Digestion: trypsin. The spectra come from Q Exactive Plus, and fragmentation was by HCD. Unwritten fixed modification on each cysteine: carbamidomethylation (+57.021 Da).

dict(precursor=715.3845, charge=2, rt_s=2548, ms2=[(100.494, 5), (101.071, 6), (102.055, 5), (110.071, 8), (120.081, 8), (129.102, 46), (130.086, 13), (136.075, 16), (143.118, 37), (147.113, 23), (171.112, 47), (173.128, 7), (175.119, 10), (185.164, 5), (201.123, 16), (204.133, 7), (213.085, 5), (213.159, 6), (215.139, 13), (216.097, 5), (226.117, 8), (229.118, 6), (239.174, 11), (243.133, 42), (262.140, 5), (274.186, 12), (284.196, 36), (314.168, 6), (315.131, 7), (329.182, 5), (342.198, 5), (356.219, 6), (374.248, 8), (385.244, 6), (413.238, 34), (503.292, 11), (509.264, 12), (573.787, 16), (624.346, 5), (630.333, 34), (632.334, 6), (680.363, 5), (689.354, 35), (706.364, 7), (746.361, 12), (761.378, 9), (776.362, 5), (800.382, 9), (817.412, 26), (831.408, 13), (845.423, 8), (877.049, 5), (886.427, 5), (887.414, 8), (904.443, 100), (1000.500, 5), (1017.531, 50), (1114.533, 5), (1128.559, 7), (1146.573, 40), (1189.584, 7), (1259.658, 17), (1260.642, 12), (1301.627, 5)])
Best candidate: AVIELSQGEERAK
Confidence: near certain
Elemental formula: C60H104N18O22
Backbone bonds with an ion: 10 of 12
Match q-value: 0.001
Precursor neutral mass: 1428.754 Da
Stretches of unproven order: A1-V2, R11-A12
Fragment matches:
imm Q	101.071
imm E	102.055
y1-H2O	129.102
y1-NH3	130.086
a2	143.118
y1	147.113
b2	171.112
int VI-CO	185.164
y2-NH3	201.123
int VI	213.159
int IE-CO	215.139
int SQ	216.097
int IE	243.133
b3	284.196
int QGE	315.131
int LSQ	329.182
int IEL	356.219
y3	374.248
a4	385.244
b4	413.238
y4	503.292
y9 2+	509.264
y10 2+	573.787
y11 2+	630.333
y5	632.334
y6	689.354
y7-NH3	800.382
y7	817.412
y8-H2O	886.427
y8-NH3	887.414
y8	904.443
y9-NH3	1000.500
y9	1017.531
y10-H2O	1128.559
y10	1146.573
y11	1259.658